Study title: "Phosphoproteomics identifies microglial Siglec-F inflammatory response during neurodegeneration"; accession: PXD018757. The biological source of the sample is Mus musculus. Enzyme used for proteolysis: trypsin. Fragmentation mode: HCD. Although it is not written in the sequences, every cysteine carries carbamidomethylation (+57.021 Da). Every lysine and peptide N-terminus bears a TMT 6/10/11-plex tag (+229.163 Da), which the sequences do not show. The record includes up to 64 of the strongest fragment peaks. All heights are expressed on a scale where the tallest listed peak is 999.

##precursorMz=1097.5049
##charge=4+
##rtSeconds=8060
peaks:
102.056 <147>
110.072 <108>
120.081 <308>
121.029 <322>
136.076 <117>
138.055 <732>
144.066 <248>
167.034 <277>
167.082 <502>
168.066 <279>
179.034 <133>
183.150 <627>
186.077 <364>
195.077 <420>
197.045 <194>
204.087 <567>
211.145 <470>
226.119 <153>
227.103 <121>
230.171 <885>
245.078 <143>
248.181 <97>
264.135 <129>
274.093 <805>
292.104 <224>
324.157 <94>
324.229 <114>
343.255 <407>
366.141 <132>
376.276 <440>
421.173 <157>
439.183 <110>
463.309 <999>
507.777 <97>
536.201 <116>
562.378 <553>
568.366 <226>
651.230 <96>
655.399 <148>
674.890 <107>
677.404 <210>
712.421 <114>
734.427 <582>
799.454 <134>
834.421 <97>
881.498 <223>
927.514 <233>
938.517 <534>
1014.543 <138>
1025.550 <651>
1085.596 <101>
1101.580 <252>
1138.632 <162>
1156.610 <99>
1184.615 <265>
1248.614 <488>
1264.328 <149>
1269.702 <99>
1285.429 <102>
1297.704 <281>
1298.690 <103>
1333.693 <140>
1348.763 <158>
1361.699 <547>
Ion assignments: 376.28 y1 | 463.31 y2 | 562.38 y3 | 677.40 y4 | 734.43 y5 | 881.50 y6 | 938.52 y7 | 1025.55 y8 | 1138.63 y9 | 1348.76 y11 | 674.89 y11++ | 343.26 b1 | 568.37 b3 | 655.40 b4 | 712.42 b5 | 799.45 b6 | 927.51 b7 | 1014.54 b8 | 1101.58 b9 | 1248.61 b10 | 1361.70 b11 | 1184.62 b10-CH4SO | 1297.70 b11-CH4SO | 183.15 int. IP-CO | 211.15 int. IP | 226.12 int. PQ | 227.10 int. PE | 245.08 int. ED | 324.16 int. PPE | 324.23 int. PLL | 439.18 int. PPED | 102.06 Imm-E | 120.08 Imm-F | 230.17 whole tag
Top candidate: LPQSGSQSSM[+15.9949]IPS[+79.9663]PPEDDEEEDNDEPLLSGFGDVSK
Conf.: 99%
Also possible: none
Modified residues: oxidation on M10 and phosphorylation on S13
Chemical formula: C176[13C]8H287N42[15N]2O75PS
Calculated mass: 4385.9664 Da
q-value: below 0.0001
Protein: Rab GTPase-activating protein 1 (Rabgap1, A2AWA9)
Residues: 491-526
Species: Mus musculus
Observed mass: 4385.990 Da